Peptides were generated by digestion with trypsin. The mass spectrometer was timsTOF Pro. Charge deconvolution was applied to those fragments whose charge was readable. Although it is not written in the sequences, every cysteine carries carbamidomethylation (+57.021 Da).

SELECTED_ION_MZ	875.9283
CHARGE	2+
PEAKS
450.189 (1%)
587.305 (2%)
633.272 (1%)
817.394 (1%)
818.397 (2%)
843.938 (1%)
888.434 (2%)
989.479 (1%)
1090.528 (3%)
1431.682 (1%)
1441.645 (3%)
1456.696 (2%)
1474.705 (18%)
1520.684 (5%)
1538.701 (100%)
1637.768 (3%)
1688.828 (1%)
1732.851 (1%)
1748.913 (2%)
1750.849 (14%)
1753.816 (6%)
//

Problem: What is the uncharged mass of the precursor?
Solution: Subtract 1.00728 from the m/z and multiply the result by 2: 1749.842 Da.

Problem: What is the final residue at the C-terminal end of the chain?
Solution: Arginine (R).

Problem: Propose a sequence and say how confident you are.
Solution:
* LVPM[+15.9949]GFTTATEFHQR [firm]

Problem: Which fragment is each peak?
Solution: y13 (1538.701), y13-CH4SO (1474.705), parent (1750.849), y13-H2O (1520.684), y12 (1441.645), y14 (1637.768), y9 (1090.528), y4 (587.305), y7 (888.434), y6 isotope (818.397), y6 (817.394), y8 (989.479), parent-CH4SO^2 (843.938)